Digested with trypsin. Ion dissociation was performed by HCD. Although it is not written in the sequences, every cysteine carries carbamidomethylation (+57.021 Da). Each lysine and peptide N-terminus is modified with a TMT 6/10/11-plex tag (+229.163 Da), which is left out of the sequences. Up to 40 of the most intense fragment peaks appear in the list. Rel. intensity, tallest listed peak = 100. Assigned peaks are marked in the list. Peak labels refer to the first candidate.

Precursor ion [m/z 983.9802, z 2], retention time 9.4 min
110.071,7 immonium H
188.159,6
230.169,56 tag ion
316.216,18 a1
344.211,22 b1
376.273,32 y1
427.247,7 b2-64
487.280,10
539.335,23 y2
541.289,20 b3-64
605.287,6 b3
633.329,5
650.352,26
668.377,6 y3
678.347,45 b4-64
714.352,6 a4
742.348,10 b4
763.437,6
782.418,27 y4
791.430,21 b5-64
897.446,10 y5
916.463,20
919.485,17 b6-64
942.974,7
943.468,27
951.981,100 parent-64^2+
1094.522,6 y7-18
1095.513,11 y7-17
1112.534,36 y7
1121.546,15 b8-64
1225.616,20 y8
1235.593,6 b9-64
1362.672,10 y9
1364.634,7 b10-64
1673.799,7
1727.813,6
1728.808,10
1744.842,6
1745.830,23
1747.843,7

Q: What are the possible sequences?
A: NM[Oxidation]NHIQSDNEYK
ID confidence: 99%
Competing matches: none found

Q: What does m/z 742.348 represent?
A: The peak at m/z 742.348 belongs to b4, i.e. the first 4 residues (NMNH), charge 1+.